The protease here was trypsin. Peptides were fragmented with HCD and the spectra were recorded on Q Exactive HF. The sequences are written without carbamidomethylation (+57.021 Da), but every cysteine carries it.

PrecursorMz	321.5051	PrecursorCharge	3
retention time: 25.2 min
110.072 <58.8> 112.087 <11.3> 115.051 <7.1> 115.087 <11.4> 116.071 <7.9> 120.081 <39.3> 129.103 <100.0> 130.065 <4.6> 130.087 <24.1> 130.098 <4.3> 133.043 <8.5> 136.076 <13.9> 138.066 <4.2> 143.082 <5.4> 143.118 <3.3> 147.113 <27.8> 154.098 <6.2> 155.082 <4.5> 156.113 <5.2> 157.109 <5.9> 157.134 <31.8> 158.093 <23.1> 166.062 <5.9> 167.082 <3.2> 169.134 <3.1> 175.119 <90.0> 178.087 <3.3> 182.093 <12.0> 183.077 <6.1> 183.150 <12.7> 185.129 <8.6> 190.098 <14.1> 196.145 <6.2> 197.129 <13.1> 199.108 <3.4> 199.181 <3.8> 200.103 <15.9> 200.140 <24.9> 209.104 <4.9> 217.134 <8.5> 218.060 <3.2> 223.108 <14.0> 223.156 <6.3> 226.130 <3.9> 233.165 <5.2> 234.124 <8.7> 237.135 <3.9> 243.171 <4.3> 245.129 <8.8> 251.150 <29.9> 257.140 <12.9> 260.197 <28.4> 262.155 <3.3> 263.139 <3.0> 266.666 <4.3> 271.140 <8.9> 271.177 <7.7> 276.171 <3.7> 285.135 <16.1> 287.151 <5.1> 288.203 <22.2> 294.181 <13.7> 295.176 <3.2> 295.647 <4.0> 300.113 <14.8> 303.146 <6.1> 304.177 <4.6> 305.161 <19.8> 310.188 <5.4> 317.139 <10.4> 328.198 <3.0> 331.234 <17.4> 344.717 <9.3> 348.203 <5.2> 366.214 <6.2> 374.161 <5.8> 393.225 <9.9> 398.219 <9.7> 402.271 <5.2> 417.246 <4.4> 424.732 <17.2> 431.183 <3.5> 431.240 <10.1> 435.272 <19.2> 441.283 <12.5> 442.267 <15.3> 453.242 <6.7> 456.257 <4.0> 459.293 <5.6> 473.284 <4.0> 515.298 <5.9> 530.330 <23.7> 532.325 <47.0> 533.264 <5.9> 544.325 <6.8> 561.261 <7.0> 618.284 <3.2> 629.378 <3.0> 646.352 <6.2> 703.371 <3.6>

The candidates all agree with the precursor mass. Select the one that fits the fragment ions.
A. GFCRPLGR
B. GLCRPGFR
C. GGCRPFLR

Choose C, GGCRPFLR. b and y ions with a match: 3 for A, 2 for B and 10 for C.

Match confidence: secure
Labelled peaks: {"175.119": "y1", "532.325": "y4", "120.081": "imm(F)", "158.093": "y1-NH3", "288.203": "y2", "435.272": "y3", "424.732": "y6++", "112.087": "imm(R-NH3)", "344.717": "y5++", "133.043": "imm(C(cam))", "271.177": "y2-NH3", "115.051": "b2", "561.261": "internal CRPF", "453.242": "y7++", "515.298": "y4-NH3", "157.109": "y1-H2O", "374.161": "internal GCR", "266.666": "y4++", "431.183": "b4"}